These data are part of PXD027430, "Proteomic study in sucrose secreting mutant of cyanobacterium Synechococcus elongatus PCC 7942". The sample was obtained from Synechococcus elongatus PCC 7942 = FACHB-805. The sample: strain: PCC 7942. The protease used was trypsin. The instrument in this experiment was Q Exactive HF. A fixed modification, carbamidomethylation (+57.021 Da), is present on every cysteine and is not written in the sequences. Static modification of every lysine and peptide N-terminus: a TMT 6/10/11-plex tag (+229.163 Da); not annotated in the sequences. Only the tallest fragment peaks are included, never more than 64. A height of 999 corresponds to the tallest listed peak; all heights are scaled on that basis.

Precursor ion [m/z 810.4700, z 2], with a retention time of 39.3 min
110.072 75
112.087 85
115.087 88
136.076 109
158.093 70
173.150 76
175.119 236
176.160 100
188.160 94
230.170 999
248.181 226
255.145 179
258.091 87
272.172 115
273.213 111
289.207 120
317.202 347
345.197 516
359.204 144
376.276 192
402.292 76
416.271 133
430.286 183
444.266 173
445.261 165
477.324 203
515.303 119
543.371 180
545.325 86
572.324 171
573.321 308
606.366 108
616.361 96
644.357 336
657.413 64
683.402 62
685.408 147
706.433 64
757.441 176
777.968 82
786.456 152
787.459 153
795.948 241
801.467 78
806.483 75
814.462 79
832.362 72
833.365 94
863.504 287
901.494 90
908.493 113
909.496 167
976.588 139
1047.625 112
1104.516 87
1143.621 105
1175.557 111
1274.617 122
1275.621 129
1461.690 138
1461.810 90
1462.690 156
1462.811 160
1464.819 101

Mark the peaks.
y1 376.276 | y2 477.324 | y3 606.366 | y5 806.483 | y6 863.504 | y7 976.588 | y8 1047.625 | b1 317.202 | b2 445.261 | b3 573.321 | b4 644.357 | b5 757.441 | b6 814.462 | b7 901.494 | b9 1143.621 | a1 289.207 | a3 545.325 | a4 616.361 | p-H2O^2 801.467 | whole tag 230.170

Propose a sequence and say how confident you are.
1. SQQAIGSLETK (prob. 0.99)

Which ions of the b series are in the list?
b1, b2, b3, b4, b5, b6, b7 and b9.

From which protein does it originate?
Carboxysome shell protein CcmK4 (ccmK4, Q31RK2), residues 2 to 12.

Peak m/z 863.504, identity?
m/z 863.504 is assigned as y6, that is, the last 6 residues (GSLETK), charge 1+.